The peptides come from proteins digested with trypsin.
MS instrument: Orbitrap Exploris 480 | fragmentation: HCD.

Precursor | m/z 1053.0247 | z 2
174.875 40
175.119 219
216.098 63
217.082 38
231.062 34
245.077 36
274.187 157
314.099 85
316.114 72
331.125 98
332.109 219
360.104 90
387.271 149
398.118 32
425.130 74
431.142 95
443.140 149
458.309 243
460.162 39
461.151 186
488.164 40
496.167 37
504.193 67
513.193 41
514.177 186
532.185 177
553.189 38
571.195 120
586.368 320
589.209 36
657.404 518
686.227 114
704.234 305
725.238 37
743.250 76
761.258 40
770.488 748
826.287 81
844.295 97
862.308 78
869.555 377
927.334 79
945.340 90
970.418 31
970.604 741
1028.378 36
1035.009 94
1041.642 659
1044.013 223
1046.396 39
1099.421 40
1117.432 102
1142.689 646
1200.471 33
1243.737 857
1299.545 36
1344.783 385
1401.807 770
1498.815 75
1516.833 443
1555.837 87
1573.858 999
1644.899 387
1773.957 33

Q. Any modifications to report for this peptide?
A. Yes, it bears deamidation on N2.

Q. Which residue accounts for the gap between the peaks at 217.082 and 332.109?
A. A residue mass of 115.027, that of aspartate (D), matches the observed gap of 115.027.

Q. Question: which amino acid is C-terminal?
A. The residue is arginine (R).

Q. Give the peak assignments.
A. y(1) at 175.12, y(2) at 274.19, y(3) at 387.27, y(4) at 458.31, y(5) at 586.37, y(6) at 657.40, y(7) at 770.49, y(8) at 869.56, y(9) at 970.60, y(10) at 1041.64, y(11) at 1142.69, y(12) at 1243.74, y(13) at 1344.78, y(14) at 1401.81, y(15) at 1516.83, y(16) at 1573.86, y(17) at 1644.90, b(2) at 217.08, b(3) at 332.11, b(4) at 461.15, b(5) at 532.19, b(6) at 589.21, b(7) at 704.23, b(8) at 761.26, b(9) at 862.31, y(15)-H2O at 1498.82, y(16)-H2O at 1555.84, b(3)-H2O at 314.10, b(4)-H2O at 443.14, b(5)-H2O at 514.18, b(6)-H2O at 571.20, b(7)-H2O at 686.23, b(8)-H2O at 743.25, b(9)-H2O at 844.30, b(10)-H2O at 945.34, b(11)-H2O at 1046.40, b(12)-H2O at 1117.43, a(5) at 504.19, precursor-H2O^2 at 1044.01, internal-N(deam)D at 231.06, internal-DE at 245.08, internal-DEA at 316.11, internal-GDGT at 331.13, internal-N(deam)DE at 360.10, internal-N(deam)DEA at 431.14

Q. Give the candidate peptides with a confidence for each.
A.
1) TN(deam)DEAGDGTTTATVLAQAIVR [0.98]

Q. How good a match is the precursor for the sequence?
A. Calculated m/z: 1053.0215; error: +3.1 ppm.

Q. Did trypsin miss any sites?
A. No missed sites.

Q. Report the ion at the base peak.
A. m/z 1573.858 corresponds to y(16), i.e. the last 16 residues (GDGTTTATVLAQAIVR), charge 1+.

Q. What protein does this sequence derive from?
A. Chaperonin GroEL (groEL1, A1B877), residues 81 to 101.